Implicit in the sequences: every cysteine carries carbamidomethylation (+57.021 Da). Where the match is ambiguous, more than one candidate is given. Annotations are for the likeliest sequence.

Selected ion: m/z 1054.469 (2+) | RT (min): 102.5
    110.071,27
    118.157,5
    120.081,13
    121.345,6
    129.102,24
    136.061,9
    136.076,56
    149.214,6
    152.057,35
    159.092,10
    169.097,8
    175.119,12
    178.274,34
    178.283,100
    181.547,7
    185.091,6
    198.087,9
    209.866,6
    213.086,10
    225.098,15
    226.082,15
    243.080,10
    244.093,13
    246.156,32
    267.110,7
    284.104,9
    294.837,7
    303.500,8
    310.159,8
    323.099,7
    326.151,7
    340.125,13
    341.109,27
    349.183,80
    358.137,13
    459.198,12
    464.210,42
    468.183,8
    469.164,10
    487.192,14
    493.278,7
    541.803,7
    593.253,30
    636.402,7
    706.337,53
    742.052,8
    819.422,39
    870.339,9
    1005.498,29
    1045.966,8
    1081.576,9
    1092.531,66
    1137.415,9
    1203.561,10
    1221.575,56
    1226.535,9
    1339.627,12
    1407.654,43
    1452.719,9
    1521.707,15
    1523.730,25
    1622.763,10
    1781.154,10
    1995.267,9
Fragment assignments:
mz,ion
175.119,y1 +R
349.183,y3 +SS
464.210,y4 +D
593.253,y5 +E
706.337,y6 +L
819.422,y7 +L
1005.498,y8 +W
1092.531,y9 +S
1221.575,y10 +E
1407.654,y11 +W
1521.707,y12 +N
358.137,b3 +QND
1203.561,y10-H2O
225.098,b2-H2O
226.082,b2-NH3
340.125,b3-H2O
341.109,b3-NH3
468.183,b4-H2O
469.164,b4-NH3
870.339,b7-NH3
1045.966,prec-NH3++
244.093,int. DQ
159.092,imm. W
Peptide: QNDQTNWESWLLEDSSR
Estimated confidence: high, 99%
Not ruled out: none found
Modified residues: none | Calculated mass: 2106.9243 Da | Matched intensity: 50% | From protein: Nuclear pore complex protein Nup214 (Nup214, Q80U93) | Location: 332-348 | Neutral mass: 2106.923 Da

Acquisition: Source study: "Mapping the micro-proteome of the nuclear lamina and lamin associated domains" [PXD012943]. The sample analysed here came from Mus musculus. The sample was digested using trypsin. The spectra come from LTQ Orbitrap, and fragmentation was by HCD.